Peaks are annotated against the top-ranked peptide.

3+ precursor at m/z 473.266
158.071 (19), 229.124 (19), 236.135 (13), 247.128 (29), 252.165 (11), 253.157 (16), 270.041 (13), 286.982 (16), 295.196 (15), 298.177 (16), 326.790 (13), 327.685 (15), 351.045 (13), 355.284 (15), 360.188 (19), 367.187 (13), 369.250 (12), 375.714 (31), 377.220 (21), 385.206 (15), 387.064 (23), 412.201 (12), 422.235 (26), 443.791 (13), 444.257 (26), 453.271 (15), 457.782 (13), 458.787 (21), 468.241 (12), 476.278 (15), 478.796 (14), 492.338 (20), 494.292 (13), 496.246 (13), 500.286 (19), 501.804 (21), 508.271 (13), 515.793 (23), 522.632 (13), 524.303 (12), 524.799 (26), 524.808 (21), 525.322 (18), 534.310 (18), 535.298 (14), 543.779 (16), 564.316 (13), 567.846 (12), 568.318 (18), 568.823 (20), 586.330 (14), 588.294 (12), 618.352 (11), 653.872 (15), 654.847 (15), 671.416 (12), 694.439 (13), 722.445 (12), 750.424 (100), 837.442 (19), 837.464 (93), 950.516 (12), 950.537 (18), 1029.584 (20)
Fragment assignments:
y6	750.42
y7	837.46
y6^2+	375.71
y2	247.13
y9-17^2+	515.79
y9-18	1029.58
y8	950.54
int(SPL)	298.18
int(SPLS)	385.21
b11^2+	586.33
int(PVSPL)	494.29
y9^2+	524.30
b5	468.24
Call: SPVSPLSPHRLLD
Confidence: high, 90%
Other candidates: n/a
Modifications: none
Molecular formula: C63H104N18O19
Theoretical neutral mass: 1416.7725 Da
Bonds covered: 5 of 12
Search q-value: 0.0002
Protein: Protein bassoon (Bsn, O88737)
Species: Mus musculus
Measured neutral mass: 1416.776 Da
Order taken from the database: S1-S4, P8-L11, L12-D13

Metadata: The material is from Mus musculus. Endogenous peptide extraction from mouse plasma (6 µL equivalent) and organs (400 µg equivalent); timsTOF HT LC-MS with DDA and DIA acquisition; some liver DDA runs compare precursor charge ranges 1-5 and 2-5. The sample: material: cerebellum; extract: endogenous peptide extract. A protease was not used on the sample before the peptides were measured. Mass spectrometer: timsTOF HT.